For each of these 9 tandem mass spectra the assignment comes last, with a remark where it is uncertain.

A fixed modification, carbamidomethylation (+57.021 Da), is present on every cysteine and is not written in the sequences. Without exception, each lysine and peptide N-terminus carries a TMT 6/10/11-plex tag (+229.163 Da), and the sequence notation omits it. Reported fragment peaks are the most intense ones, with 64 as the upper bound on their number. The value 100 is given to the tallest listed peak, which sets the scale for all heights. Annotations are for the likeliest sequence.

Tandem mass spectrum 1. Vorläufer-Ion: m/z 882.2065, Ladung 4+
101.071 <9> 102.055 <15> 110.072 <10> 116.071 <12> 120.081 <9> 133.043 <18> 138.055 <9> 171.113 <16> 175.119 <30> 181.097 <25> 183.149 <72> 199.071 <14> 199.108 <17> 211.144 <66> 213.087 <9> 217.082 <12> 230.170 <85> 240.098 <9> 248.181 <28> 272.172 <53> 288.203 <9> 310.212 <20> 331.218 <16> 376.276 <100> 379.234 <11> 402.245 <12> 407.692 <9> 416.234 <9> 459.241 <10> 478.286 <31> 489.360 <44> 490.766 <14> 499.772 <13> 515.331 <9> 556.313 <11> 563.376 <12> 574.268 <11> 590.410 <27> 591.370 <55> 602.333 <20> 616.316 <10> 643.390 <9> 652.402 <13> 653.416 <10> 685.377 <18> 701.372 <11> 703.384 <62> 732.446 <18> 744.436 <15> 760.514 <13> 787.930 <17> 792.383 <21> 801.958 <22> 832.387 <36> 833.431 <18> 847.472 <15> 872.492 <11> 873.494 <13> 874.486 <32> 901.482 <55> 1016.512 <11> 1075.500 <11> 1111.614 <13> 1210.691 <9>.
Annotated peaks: none made
Best match: no peptide assigned

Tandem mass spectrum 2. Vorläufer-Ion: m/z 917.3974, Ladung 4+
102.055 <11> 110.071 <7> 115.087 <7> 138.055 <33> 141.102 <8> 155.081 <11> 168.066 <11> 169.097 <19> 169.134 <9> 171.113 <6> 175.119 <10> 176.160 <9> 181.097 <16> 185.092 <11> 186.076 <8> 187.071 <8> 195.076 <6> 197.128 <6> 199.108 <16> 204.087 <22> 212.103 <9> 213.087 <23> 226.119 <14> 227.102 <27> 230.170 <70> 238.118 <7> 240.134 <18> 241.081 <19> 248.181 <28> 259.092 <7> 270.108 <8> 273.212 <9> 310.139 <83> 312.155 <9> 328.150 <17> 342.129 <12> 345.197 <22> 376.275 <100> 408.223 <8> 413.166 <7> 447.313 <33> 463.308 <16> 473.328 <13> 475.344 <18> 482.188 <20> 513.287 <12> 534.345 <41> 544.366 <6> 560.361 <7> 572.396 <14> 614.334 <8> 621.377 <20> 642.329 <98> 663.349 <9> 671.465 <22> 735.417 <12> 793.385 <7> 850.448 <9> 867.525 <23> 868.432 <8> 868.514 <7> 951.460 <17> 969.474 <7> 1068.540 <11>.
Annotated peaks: none made
Best match: none found

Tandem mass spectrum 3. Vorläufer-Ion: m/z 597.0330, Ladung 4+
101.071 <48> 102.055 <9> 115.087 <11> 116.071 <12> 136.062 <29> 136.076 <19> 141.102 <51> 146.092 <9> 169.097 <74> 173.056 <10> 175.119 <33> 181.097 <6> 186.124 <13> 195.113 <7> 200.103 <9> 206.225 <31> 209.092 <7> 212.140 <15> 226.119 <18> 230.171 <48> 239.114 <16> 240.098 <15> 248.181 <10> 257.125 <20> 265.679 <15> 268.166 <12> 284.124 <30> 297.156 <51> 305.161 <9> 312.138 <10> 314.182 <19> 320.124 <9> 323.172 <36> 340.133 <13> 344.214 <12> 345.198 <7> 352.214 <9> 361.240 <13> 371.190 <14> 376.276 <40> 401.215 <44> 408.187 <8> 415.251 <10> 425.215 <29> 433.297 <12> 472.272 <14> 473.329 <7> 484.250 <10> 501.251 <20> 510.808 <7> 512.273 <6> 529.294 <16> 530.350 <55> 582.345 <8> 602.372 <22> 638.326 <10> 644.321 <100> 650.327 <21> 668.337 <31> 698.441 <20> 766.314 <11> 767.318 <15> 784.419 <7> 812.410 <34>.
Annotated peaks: none made
Best match: no confident match

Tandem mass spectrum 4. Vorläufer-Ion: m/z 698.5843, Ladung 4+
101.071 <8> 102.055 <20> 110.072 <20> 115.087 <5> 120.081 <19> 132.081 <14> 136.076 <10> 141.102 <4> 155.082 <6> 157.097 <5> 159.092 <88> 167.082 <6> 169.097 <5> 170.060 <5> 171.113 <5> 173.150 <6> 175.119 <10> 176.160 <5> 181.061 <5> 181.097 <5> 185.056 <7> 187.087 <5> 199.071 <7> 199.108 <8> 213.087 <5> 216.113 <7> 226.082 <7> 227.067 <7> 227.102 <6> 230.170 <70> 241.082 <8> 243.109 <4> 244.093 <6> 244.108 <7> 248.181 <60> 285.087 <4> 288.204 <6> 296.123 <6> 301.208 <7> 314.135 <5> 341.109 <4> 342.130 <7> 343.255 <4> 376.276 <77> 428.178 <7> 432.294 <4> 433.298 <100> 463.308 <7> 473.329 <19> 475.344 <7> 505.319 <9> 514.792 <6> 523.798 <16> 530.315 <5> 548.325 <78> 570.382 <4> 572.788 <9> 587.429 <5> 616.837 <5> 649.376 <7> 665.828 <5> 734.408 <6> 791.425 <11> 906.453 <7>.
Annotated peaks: y2 at 433.298, W immonium at 159.092, y3 at 548.325, y1 at 376.276, tag ion at 230.170, b6-H3PO4^2 at 523.798, y5 at 791.425, b6^2 at 572.788, Q immonium at 101.071, internal PT at 199.108, internal GW at 244.108, internal PTDN at 428.178, internal GW-CO at 216.113, y6 at 906.453, internal PTD-H2O at 296.123, y4 at 734.408, internal QD at 244.093, internal PT-CO at 171.113, y3-H2O at 530.315, internal PT-H2O at 181.097, internal PTD at 314.135, b7-H3PO4^2 at 616.837, b7^2 at 665.828, b1 at 587.429, internal NQ at 243.109
Best match: KSSTS(ph)DWPTDNQDGWDGK
Reliability: less likely, 35%
Other possibilities: KSS(ph)TSDWPTDNQDGWDGK - less likely, 30%; KSST(ph)SDWPTDNQDGWDGK - less likely, 20%; KS(ph)STSDWPTDNQDGWDGK - less likely, 15%

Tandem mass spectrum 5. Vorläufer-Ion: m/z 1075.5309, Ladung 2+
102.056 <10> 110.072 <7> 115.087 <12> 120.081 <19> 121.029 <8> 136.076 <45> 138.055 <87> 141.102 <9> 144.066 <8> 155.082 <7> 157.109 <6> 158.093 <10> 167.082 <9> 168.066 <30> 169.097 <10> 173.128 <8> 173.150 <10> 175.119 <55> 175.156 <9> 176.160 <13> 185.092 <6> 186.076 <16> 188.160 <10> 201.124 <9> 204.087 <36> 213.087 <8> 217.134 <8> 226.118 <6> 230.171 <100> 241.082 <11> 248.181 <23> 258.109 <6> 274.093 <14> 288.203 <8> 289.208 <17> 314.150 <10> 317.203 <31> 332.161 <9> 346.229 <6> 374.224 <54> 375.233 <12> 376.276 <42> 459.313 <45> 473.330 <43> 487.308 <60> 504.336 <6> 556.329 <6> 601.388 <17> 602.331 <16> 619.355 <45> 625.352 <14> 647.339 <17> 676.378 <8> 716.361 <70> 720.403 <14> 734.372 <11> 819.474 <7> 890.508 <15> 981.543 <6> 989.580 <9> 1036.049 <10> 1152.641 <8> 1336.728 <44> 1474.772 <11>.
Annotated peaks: tag ion at 230.171, b5-H3PO4 at 716.361, b3 at 487.308, y1 at 175.119, b2 at 374.224, y5 at 619.355, a3 at 459.313, Y immonium at 136.076, y12 at 1336.728, b1 at 317.203, F immonium at 120.081, b4 at 647.339, a1 at 289.208, y5-NH3 at 602.331, y8 at 890.508, y6 at 720.403, y3 at 375.233, y1-NH3 at 158.093, internal PFS-H2O at 314.150, internal VT at 201.124, y9 at 989.580, internal PFS at 332.161, internal PS-H2O at 167.082, internal VT-CO at 173.128, y10 at 1152.641, y2 at 288.203, y7 at 819.474, a2 at 346.229, internal PS at 185.092, y1-H2O at 157.109
Best match: SGLCS(ph)PSYVAVTPFSLR
Reliability: almost certain, 98%
Error: -0.4 ppm
Cleavages seen: 14 of 16
Residues whose order the peaks leave open: P6-S7, P13-F14

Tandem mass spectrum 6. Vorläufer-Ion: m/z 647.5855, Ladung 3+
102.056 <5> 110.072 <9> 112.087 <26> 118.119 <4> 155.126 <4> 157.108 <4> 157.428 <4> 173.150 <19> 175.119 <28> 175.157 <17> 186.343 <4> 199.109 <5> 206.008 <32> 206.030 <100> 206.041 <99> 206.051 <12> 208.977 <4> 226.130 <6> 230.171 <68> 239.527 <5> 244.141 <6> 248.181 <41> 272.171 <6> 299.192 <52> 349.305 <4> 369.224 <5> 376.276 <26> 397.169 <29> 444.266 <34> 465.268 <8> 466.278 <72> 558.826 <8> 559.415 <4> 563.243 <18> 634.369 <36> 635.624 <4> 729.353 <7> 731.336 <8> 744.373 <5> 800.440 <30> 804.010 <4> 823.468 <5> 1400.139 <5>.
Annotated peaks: none made
Best match: unassigned

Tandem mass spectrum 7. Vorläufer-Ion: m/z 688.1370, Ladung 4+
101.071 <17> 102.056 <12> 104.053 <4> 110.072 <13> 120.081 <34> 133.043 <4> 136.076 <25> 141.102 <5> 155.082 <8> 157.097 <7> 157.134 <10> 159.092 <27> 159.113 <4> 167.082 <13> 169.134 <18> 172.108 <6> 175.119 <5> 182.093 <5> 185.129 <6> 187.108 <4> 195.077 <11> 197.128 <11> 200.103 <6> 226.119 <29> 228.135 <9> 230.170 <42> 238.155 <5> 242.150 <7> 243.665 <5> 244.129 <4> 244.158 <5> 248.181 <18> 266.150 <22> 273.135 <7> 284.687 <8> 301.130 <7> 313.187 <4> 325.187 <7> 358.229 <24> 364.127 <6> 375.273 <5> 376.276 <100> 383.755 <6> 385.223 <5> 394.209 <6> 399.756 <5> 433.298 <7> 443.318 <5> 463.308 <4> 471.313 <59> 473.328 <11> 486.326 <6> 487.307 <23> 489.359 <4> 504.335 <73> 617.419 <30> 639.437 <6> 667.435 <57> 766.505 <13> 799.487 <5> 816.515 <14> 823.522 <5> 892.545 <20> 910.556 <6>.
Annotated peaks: y1 at 376.276, y2 at 504.335, b2 at 471.313, b4 at 667.435, tag ion at 230.170, F immonium at 120.081, y3 at 617.419, internal VGS-H2O at 226.119, W immonium at 159.092, b1 at 358.229, y2-NH3 at 487.307, b7-H2O at 892.545, internal PV-CO at 169.134, Q immonium at 101.071, y5 at 816.515, b5 at 766.505, internal PV at 197.128, internal AL-CO at 157.134, internal LN at 228.135, internal PVQ at 325.187, internal NW-CO at 273.135, internal VG at 157.097, internal NW at 301.130, internal LQ at 242.150, b7 at 910.556, internal QA-CO at 172.108, internal QA at 200.103, a4 at 639.437, internal AL at 185.129, internal S(ph)PV at 364.127, y2-H2O at 486.326, y5-NH3 at 799.487, b6 at 823.522, y2-NH3^2 at 244.158, a2 at 443.318, internal QAL at 313.187, internal SV at 187.108, internal VGS at 244.129, internal SV-CO at 159.113
Best match: QIPVVGSVLNWFS(ph)PVQALQK via the M+1 peak
Reliability: highly likely, 85%
Other possibilities: QIPVVGS(ph)VLNWFSPVQALQK via the M+1 peak - less likely, 10%
Cleavages seen: 10 of 19
Residues whose order the peaks leave open: P3-V4, V8-V15, Q16-A17

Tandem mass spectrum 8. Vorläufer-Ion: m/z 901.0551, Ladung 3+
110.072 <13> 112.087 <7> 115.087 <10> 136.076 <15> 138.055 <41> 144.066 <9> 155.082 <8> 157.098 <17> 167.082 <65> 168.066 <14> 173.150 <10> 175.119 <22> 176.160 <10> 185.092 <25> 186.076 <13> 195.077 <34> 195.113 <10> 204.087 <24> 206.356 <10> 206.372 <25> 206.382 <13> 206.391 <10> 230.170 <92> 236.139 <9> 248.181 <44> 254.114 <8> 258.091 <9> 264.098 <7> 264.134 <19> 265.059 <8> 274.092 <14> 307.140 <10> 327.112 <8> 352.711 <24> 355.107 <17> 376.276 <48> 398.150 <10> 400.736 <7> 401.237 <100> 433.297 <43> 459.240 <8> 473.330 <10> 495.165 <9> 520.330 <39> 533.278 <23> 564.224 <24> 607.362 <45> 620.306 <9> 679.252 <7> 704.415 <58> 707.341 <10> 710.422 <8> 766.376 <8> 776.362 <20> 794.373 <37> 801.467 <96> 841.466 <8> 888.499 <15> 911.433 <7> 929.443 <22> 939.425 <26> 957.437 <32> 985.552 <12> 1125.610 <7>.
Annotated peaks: none made
Best match: unknown

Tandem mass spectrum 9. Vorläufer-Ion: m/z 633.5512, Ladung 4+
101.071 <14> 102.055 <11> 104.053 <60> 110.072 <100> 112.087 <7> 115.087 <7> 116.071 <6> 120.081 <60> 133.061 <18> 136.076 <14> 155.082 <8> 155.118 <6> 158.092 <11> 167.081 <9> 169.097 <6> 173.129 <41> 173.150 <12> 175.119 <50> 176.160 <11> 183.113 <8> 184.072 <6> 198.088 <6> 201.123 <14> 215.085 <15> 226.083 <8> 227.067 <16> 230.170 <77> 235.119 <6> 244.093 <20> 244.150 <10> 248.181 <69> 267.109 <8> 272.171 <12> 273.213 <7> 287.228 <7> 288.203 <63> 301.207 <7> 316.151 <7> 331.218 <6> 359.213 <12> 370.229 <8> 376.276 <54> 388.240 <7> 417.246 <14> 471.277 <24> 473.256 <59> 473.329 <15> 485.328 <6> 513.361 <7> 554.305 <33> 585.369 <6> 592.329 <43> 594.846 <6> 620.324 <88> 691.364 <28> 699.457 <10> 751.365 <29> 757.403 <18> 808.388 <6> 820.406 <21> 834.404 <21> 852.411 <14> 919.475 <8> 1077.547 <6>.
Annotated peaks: H immonium at 110.072, b3 at 620.324, tag ion at 230.170, y2 at 288.203, F immonium at 120.081, M immonium at 104.053, b2 at 473.256, y1 at 175.119, a3 at 592.329, internal TV-CO at 173.129, y4 at 554.305, b4 at 751.365, y5 at 691.364, b5-H2O at 834.404, y6 at 820.406, internal DQ at 244.093, Q immonium at 101.071, y3 at 417.246, b5 at 852.411, internal TV at 201.123, b1 at 359.213, E immonium at 102.055, y1-NH3 at 158.092, internal EH at 267.109, y7 at 919.475, internal TV-H2O at 183.113, internal TVD at 316.151, R-NH3 immonium at 112.087, a1 at 331.218, y9 at 1077.547
Best match: ENFMTVDQDGSGTVEHHELR via the M+1 peak
Reliability: almost certain, 99%
Cleavages seen: 13 of 19
Residues whose order the peaks leave open: V6-S11, G12-T13

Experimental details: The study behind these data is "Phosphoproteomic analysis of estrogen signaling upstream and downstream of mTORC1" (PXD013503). Origin (species): Homo sapiens. MS used: Q Exactive.